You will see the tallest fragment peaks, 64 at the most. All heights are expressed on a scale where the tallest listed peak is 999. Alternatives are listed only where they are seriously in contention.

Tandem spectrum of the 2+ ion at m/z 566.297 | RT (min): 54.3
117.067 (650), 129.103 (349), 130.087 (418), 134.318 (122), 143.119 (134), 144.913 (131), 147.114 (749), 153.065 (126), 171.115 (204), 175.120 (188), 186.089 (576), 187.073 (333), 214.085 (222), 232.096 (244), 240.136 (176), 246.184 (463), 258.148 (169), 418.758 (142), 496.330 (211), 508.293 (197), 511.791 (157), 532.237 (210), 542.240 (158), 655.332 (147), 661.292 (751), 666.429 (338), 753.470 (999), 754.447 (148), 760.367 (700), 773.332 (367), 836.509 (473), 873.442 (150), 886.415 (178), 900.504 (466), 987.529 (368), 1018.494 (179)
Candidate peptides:
#1 [Carbamidomethyl]-SSM[Oxidation]SGLHLVK	80%
#2 none of these	20%
Labelled peaks:
* 117.07 = a1
* 129.10 = y1-H2O
* 130.09 = y1-NH3
* 143.12 = int(GL-CO)
* 147.11 = y1
* 171.12 = int(GL)
* 214.09 = b2-H2O
* 232.10 = b2
* 240.14 = int(SGL-H2O)
* 246.18 = y2
* 258.15 = int(SGL)
* 496.33 = y4
* 666.43 = y6
* 753.47 = y7
* 773.33 = b7
* 836.51 = y8-CH4SO
* 886.42 = b8
* 900.50 = y8
* 987.53 = y9

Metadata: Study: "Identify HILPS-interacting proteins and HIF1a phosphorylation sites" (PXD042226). The sample was taken from Homo sapiens. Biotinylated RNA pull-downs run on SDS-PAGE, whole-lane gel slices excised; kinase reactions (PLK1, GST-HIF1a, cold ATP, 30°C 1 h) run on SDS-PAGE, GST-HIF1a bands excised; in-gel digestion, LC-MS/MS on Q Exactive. The sample: material: RNA pull-down eluate; treatment: bait: biotinylated antisense HILPS RNA (control). Proteolysis: trypsin. Precursors were fragmented using HCD; instrument: Q Exactive.